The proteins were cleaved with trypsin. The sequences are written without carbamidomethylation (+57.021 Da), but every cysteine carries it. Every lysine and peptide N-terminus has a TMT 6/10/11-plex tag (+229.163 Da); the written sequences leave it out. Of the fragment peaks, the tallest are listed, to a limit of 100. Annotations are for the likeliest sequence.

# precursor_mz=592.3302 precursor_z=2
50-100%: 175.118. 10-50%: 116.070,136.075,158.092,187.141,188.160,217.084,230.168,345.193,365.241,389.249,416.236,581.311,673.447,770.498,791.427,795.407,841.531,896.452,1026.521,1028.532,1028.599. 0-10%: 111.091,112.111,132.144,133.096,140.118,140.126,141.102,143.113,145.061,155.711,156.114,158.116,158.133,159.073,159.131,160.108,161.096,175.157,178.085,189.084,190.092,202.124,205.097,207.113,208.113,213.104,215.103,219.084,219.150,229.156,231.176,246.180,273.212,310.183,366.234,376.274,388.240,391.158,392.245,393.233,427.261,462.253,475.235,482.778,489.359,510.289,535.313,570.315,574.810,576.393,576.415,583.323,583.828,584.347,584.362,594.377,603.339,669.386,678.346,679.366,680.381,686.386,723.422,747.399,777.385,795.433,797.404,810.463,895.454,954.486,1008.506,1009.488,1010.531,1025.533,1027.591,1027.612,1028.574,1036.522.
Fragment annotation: 175.12: y1+, 389.25: y3+, 603.34: y5+, 791.43: y7+, 393.23: b1+, 581.31: b3+, 680.38: b4+, 795.41: b5+, 896.45: b6+, 158.09: y1-NH3+, 686.39: y6-H2O+, 462.25: b2-H2O+, 777.39: b5-H2O+, 365.24: a1+, 583.32: precursor-H2O++, 136.08: imm(Y), 230.17: intact tag, 583.83: precursor-H2O++ isotope
Leading candidate: YSTVDTLR
Probability: 90%
Runners-up: none in contention
PTMs: only the fixed ones | Formula: C49[13C]4H87N12[15N]O17 | Error: +0.9 ppm | Share of listed intensity explained: 37% | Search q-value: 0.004 | Order not shown by the fragments: S2-T3